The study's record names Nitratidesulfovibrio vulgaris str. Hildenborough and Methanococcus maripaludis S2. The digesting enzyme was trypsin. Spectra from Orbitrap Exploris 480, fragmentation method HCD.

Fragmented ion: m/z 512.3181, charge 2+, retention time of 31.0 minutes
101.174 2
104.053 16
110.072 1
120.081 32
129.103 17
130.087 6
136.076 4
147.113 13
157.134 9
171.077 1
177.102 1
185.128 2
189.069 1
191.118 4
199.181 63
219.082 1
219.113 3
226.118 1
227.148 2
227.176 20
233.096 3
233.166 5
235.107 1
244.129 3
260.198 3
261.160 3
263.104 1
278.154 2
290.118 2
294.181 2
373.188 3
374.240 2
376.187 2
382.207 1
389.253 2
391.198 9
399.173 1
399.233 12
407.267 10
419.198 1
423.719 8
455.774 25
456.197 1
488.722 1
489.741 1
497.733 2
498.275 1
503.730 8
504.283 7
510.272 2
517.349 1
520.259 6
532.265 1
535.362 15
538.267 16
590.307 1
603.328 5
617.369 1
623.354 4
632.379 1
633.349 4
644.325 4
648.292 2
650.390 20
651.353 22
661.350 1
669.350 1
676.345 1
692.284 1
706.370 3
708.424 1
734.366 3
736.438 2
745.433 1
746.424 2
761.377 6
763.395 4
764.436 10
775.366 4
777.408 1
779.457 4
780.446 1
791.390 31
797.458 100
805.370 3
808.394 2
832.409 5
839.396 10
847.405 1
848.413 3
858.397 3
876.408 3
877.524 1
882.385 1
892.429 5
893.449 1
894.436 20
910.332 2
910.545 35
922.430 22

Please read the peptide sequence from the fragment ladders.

Given a precursor m/z of 512.3181 and a charge of 2+, the neutral mass equals 1022.622 Da.

y ladder from the C-terminus, baseline water + proton = 19.018:
y1 147.113: +128.095 = K
y2 260.198: +113.085 = L/I
y3 407.267: +147.069 = F
y4 535.362: +128.095 = K
y5 650.390: +115.028 = D
y6 797.458: +147.068 = F
y7 910.545: +113.087 = L/I
Gap between the last y ion and the whole peptide (MH+): 113.08 = L/I

b ions, from the N-terminus, starting at a proton (1.007):
b2 227.176: +226.169 = perhaps L/I + L/I
b(n) 617.369: +390.193 = a gap of unknown composition
b(n) 764.436: +147.067 = F
b(n) 877.524: +113.088 = L/I
Gap from the last b ion to MH+ - H2O: 128.09 = K

Peptide: ILFDKFLK | calculated mass: 1022.616 Da. Caveat: nothing in these steps tells L from I.

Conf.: almost certain
Peak labels: y6 (797.458); a2 (199.181); y7 (910.545); Imm-F (120.081); y7(2+) (455.774); b2 (227.176); y5 (650.390); y1-H2O (129.103); int(FDKF) (538.267); y4 (535.362); y1 (147.113); y6(2+) (399.233); b6 (764.436); y3 (407.267); int(FDK) (391.198); int(LFDK) (504.283); y1-NH3 (130.087); int(LF-CO) (233.166); int(DK) (244.129); y2 (260.198); int(LF) (261.160); b6-H2O (746.424); y3-H2O (389.253); int(LFD) (376.187); a6 (736.438); y5-H2O (632.379); int(FD-CO) (235.107); int(FD) (263.104); b7 (877.524); b5 (617.369); y4-H2O (517.349)